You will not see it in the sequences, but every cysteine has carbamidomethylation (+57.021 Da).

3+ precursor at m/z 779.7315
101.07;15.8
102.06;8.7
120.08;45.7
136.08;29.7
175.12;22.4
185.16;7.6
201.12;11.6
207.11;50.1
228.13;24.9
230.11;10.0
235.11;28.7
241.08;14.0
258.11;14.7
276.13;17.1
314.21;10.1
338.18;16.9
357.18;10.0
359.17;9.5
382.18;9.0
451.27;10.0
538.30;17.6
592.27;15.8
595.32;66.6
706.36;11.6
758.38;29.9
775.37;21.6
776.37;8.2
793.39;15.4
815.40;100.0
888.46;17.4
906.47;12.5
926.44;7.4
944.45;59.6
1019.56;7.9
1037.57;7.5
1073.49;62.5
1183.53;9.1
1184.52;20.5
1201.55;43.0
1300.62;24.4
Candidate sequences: {"SFFQTLSLIVQEEGYGSLYR": "high, 99%"}
Modifications: none; Elemental formula: C108H161N25O33; Mass error: +1.6 ppm; Backbone bonds with an ion: 13 of 19; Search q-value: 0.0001; Protein: Solute carrier family 25 member 36 (Slc25a36, Q922G0); Residues: 263-282; Precursor neutral mass: 2336.173 Da
Interpreted peaks: 175.12 -> y1, 338.18 -> y2, 451.27 -> y3, 538.30 -> y4, 595.32 -> y5, 758.38 -> y6, 815.40 -> y7, 944.45 -> y8, 1073.49 -> y9, 1201.55 -> y10, 1300.62 -> y11, 235.11 -> b2, 382.18 -> b3, 1037.57 -> b9, 926.44 -> y8-H2O, 1183.53 -> y10-H2O, 1184.52 -> y10-NH3, 592.27 -> y10-H2O++, 706.36 -> b6-H2O, 793.39 -> b7-H2O, 906.47 -> b8-H2O, 1019.56 -> b9-H2O, 207.11 -> a2, 201.12 -> LS internal, 228.13 -> VQ internal, 230.11 -> QT internal, 258.11 -> QE internal, 276.13 -> FQ internal, 314.21 -> LSL internal, 357.18 -> VQE internal, 101.07 -> immonium Q, 102.06 -> immonium E, 120.08 -> immonium F, 136.08 -> immonium Y

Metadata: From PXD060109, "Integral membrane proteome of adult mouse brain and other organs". The material is from Mus musculus. Sample conditions: genotype: wild type; material: kidney; extract: integral membrane fraction (carbonate-extracted); time: adult. Protein cleavage by trypsin.